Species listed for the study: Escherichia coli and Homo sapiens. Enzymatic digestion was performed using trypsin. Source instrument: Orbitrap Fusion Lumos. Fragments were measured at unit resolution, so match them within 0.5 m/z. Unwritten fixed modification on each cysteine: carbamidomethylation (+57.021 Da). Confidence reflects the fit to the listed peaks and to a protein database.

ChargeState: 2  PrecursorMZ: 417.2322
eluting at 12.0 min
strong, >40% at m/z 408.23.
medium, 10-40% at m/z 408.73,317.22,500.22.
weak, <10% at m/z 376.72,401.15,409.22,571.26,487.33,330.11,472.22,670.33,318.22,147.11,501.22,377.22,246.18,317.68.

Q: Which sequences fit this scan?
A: QAM(ox)AVAVK, confident

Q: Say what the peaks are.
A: 147.11 y1; 246.18 y2; 317.22 y3; 330.11 b3-NH3; 401.15 b4-NH3; 408.23 precursor-H2O^2; 487.33 y5; 500.22 b5-NH3; 501.22 b5-NH3 iso1; 571.26 b6-NH3; 670.33 b7-NH3